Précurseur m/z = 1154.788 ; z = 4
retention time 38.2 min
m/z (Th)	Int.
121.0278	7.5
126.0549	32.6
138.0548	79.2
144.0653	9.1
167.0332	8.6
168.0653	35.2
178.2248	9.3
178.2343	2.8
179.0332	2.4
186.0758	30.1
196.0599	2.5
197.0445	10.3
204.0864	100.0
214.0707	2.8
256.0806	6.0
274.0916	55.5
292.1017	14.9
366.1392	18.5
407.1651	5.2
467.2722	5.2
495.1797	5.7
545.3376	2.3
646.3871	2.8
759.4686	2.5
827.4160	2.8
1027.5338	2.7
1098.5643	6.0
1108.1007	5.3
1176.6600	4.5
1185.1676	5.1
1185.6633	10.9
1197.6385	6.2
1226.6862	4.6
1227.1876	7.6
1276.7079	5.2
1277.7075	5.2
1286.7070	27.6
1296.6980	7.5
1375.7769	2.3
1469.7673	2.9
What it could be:
1. TKQHGQFSLAVVSLN(HexNAc5Hex4NeuAc2)ITSLGLR with an M+1 precursor (0.90)
Modifications: an N-glycan of composition HexNAc5Hex4NeuAc2 on N15
Formula: C191H316N38O92
Calculated mass: 4614.1217 Da
Matched intensity: 75%
Cleavages seen: 8 of 21
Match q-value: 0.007
Species: Homo sapiens
Neutral mass: 4615.123 Da (M+1 peak)
Residues whose order the peaks leave open: T1-F7, S8-L9, S13-N15, S18-R22
Peak assignments: 545.3376 [y5+]; 646.3871 [y6+]; 759.4686 [y7+]; 827.4160 [b7+]; 1027.5338 [b9+]; 1098.5643 [b10+]; 1197.6385 [b11+]; 1296.6980 [b12+]; 138.0548 [HexNAc fragment oxonium]; 144.0653 [HexNAc fragment oxonium]; 168.0653 [HexNAc-2H2O oxonium]; 186.0758 [HexNAc-H2O oxonium]; 204.0864 [HexNAc oxonium]; 274.0916 [NeuAc-H2O oxonium]; 292.1017 [NeuAc oxonium]; 366.1392 [HexHexNAc oxonium]; 1185.1676 [Y0++]; 1286.7070 [Y1++]; 1185.6633 [Y0++ M+1]

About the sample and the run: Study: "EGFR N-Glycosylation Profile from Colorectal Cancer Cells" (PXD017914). Sample origin: Homo sapiens. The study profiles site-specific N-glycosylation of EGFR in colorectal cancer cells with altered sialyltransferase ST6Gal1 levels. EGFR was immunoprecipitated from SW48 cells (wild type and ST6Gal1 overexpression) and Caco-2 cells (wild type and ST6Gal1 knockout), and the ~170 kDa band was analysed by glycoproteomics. Sample details: material: EGFR immunoprecipitate from colorectal cancer cells (in-gel digest); extract: EGFR immunoprecipitation, ~170 kDa gel band. Digestion was done with trypsin. Instrument used: Orbitrap Fusion. Fragmentation used: HCD.